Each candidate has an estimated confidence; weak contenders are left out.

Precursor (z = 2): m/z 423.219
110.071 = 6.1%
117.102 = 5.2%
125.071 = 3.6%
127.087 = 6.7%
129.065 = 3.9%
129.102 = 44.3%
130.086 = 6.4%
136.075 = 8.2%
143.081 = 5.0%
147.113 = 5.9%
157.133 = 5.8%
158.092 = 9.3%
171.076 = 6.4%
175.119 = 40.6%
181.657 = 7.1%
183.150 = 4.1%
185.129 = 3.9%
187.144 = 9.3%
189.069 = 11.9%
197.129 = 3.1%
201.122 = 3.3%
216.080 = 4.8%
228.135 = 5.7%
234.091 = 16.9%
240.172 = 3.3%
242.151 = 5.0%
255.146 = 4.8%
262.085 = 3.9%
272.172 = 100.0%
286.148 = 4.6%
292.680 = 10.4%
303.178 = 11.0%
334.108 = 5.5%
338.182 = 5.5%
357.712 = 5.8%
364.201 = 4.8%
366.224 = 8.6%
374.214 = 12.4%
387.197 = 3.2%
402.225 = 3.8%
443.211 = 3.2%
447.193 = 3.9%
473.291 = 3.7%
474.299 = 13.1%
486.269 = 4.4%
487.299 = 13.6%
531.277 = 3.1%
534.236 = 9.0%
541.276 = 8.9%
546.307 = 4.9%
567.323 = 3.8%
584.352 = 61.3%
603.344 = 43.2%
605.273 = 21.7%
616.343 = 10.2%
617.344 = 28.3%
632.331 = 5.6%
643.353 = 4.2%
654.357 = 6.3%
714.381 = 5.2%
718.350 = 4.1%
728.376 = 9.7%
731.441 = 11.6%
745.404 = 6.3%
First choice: C(cam)TPLAQR (near certain)
Mods: carbamidomethylation on C1 | Chemical formula: C34H60N12O11S | Theoretical neutral mass: 844.4225 Da | Intensity explained: 26% | Bonds covered: 5 of 6 | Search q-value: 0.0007 | Taxon: Mycobacterium tuberculosis | Precursor neutral mass: 844.423 Da | Order not fixed by the main ion series: C1-T2
Assignments:
- y1+, 175.119
- y2+, 303.178
- y3+, 374.214
- y4+, 487.299
- y5+, 584.352
- y5++, 292.680
- b2+, 262.085
- y1-NH3+, 158.092
- y2-NH3+, 286.148
- y5-NH3+, 567.323
- a2+, 234.091
Probably co-isolated: GALAM(ox)DPR [z=2] - b2+ 129.065, b3+ 242.151, y2+ 272.172, y3+ 387.197, y4+ 534.236, y5+ 605.273

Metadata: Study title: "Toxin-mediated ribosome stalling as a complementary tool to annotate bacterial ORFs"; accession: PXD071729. Organism: Mycobacterium tuberculosis H37Rv. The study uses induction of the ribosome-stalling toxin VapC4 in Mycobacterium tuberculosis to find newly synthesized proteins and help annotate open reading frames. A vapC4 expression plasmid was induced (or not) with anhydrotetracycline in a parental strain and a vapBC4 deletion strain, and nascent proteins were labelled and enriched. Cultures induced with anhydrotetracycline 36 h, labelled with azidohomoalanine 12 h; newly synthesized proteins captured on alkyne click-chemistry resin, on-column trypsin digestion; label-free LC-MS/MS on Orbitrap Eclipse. Protease for the digest: trypsin. The data come from Orbitrap Eclipse.